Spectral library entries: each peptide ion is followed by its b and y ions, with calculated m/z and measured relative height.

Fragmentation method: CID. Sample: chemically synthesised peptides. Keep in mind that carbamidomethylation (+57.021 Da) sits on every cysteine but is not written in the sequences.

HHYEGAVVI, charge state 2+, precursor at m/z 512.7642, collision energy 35
231.170 = 11 = y2
330.239 = 1 = y3
348.148 = 2 = b6²⁺
397.683 = 42 = b7²⁺
438.188 = 1 = b3
447.217 = 100 = b8²⁺
695.290 = 5 = b6
794.358 = 46 = b7
893.426 = 9 = b8

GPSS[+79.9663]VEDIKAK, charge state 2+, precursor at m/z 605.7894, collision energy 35
218.150 = 24 = y2
242.114 = 17 = b3
346.245 = 51 = y3
352.203 = 2 = y6²⁺
401.737 = 26 = y7²⁺
409.112 = 6 = b4
459.329 = 90 = y4
485.236 = 17 = y8²⁺
497.218 = 6 = b9²⁺
508.180 = 14 = b5
528.752 = 55 = y9²⁺
532.737 = 17 = b10²⁺
574.356 = 83 = y5
577.279 = 61 = y10²⁺
637.223 = 13 = b6
703.398 = 100 = y6
752.250 = 39 = b7
802.467 = 30 = y7
865.334 = 23 = b8
969.465 = 21 = y8
993.429 = 21 = b9
1056.497 = 9 = y9
1064.466 = 24 = b10

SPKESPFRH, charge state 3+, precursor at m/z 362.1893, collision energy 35
156.077 = 29 = y1
157.097 = 13 = b3²⁺
185.092 = 14 = b2
221.618 = 2 = b4²⁺
265.134 = 10 = b5²⁺
278.653 = 61 = y4²⁺
312.178 = 25 = y2
313.187 = 26 = b3
322.169 = 54 = y5²⁺
387.195 = 8 = b7²⁺
442.230 = 38 = b4
450.738 = 74 = y7²⁺
459.246 = 44 = y3
465.246 = 100 = b8²⁺
499.264 = 39 = y8²⁺
529.262 = 28 = b5
556.299 = 18 = y4
643.331 = 4 = y5
772.374 = 5 = y6
773.383 = 2 = b7

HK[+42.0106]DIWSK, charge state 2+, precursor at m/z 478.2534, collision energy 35
147.113 = 14 = y1
234.145 = 50 = y2
308.172 = 69 = b2
324.671 = 2 = y5²⁺
361.685 = 15 = b5²⁺
405.201 = 51 = b6²⁺
409.724 = 7 = y6²⁺
420.224 = 32 = y3
423.199 = 74 = b3
533.308 = 92 = y4
536.283 = 50 = b4
648.335 = 100 = y5
722.362 = 89 = b5
809.394 = 54 = b6
818.441 = 91 = y6

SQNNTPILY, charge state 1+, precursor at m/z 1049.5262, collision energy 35
295.165 = 2 = y2
330.141 = 3 = b3
408.249 = 2 = y3
444.184 = 3 = b4
505.302 = 100 = y4
545.231 = 32 = b5
606.350 = 12 = y5
720.393 = 19 = y6
755.368 = 22 = b7
834.436 = 25 = y7
868.452 = 75 = b8

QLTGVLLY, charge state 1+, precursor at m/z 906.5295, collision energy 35
343.198 = 3 = b3
408.249 = 3 = y3
499.287 = 15 = b5
507.318 = 5 = y4
564.339 = 2 = y5
612.372 = 32 = b6
665.387 = 11 = y6
725.456 = 100 = b7

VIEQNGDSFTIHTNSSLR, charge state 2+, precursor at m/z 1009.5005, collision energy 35
342.202 = 1 = b3
375.235 = 2 = y3
462.267 = 7 = y4
470.261 = 2 = b4
576.310 = 12 = y5
584.304 = 3 = b5
631.828 = 4 = y11²⁺
677.358 = 36 = y6
689.341 = 2 = y12²⁺
717.852 = 1 = y13²⁺
721.849 = 2 = b13²⁺
756.352 = 12 = b7
774.874 = 4 = y14²⁺
778.871 = 3 = b14²⁺
814.417 = 100 = y7
822.387 = 1 = b15²⁺
838.903 = 5 = y15²⁺
843.384 = 4 = b8
865.903 = 1 = b16²⁺
903.424 = 24 = y16²⁺
922.445 = 4 = b17²⁺
927.501 = 24 = y8
959.966 = 6 = y17²⁺
990.453 = 10 = b9
1028.548 = 25 = y9
1091.500 = 7 = b10
1175.617 = 10 = y10
1204.584 = 9 = b11
1262.649 = 48 = y11
1341.643 = 19 = b12
1377.676 = 5 = y12
1434.697 = 15 = y13
1442.691 = 6 = b13
1548.740 = 9 = y14
1556.734 = 4 = b14
1643.766 = 2 = b15
1676.799 = 1 = y15
1843.882 = 3 = b17

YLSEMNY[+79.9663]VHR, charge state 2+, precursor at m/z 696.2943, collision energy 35
277.155 = 9 = b2
312.178 = 8 = y2
364.187 = 3 = b3
384.663 = 1 = y5²⁺
411.246 = 13 = y3
450.183 = 10 = y6²⁺
493.229 = 4 = b4
514.705 = 7 = y7²⁺
558.221 = 100 = y8²⁺
614.763 = 15 = y9²⁺
624.270 = 3 = b5
654.276 = 16 = y4
738.313 = 1 = b6
768.319 = 36 = y5
899.359 = 39 = y6
981.342 = 5 = b7
1028.402 = 9 = y7
1080.411 = 3 = b8
1115.434 = 44 = y8
1217.470 = 10 = b9

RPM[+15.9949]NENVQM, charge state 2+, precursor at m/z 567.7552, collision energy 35
254.161 = 2 = b2
278.117 = 15 = y2
377.185 = 3 = y3
379.666 = 4 = b6²⁺
401.197 = 11 = b3
429.200 = 41 = b7²⁺
491.228 = 3 = y4
493.230 = 100 = b8²⁺
515.240 = 2 = b4
644.282 = 3 = b5
734.314 = 2 = y6
758.325 = 11 = b6
857.393 = 46 = b7
881.349 = 2 = y7
985.452 = 14 = b8

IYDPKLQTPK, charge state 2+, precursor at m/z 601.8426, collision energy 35
244.166 = 8 = y2
277.155 = 8 = b2
345.213 = 3 = y3
357.729 = 3 = y6²⁺
392.182 = 30 = b3
406.255 = 100 = y7²⁺
429.740 = 1 = b7²⁺
463.769 = 23 = y8²⁺
473.272 = 7 = y4
480.263 = 1 = b8²⁺
489.234 = 2 = b4
528.790 = 8 = b9²⁺
545.301 = 33 = y9²⁺
586.356 = 19 = y5
617.329 = 3 = b5
714.451 = 6 = y6
730.413 = 5 = b6
811.504 = 82 = y7
858.472 = 4 = b7
926.531 = 33 = y8
959.520 = 9 = b8
1056.572 = 7 = b9
1089.594 = 3 = y9